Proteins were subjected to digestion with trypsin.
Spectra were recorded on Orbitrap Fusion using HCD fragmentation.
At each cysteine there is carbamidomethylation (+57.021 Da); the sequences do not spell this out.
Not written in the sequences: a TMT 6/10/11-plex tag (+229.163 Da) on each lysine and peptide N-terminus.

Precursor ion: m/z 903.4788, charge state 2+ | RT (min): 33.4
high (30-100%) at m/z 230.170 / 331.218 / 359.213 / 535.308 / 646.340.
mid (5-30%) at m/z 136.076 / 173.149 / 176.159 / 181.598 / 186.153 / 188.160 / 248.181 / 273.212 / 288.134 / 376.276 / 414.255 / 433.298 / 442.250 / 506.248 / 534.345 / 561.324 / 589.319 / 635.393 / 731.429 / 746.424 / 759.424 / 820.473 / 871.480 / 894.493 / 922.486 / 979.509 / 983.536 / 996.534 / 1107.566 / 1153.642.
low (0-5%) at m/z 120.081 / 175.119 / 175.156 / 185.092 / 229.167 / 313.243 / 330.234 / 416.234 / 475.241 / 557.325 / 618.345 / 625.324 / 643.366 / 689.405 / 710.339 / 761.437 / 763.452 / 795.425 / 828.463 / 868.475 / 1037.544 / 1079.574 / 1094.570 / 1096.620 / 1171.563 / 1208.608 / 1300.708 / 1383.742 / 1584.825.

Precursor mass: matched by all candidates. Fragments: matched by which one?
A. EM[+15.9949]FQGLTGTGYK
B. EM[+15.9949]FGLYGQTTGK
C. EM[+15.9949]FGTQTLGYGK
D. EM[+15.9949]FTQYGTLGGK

B
Matched ions (b and y): 5 for A, 14 for B, 8 for C and 6 for D.

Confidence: very high, 99%
Fragment ions: 376.276 -> y1 | 433.298 -> y2 | 534.345 -> y3 | 635.393 -> y4 | 763.452 -> y5 | 820.473 -> y6 | 983.536 -> y7 | 1096.620 -> y8 | 1153.642 -> y9 | 1300.708 -> y10 | 359.213 -> b1 | 506.248 -> b2 | 710.339 -> b4 | 1171.563 -> b8 | 746.424 -> y5-NH3 | 1383.742 -> y11-CH4SO | 442.250 -> b2-CH4SO | 589.319 -> b3-CH4SO | 646.340 -> b4-CH4SO | 759.424 -> b5-CH4SO | 922.486 -> b6-CH4SO | 979.509 -> b7-CH4SO | 1107.566 -> b8-CH4SO | 1208.608 -> b9-CH4SO | 331.218 -> a1 | 625.324 -> a3 | 871.480 -> precursor-CH4SO++ | 120.081 -> imm F | 136.076 -> imm Y | 230.170 -> tag ion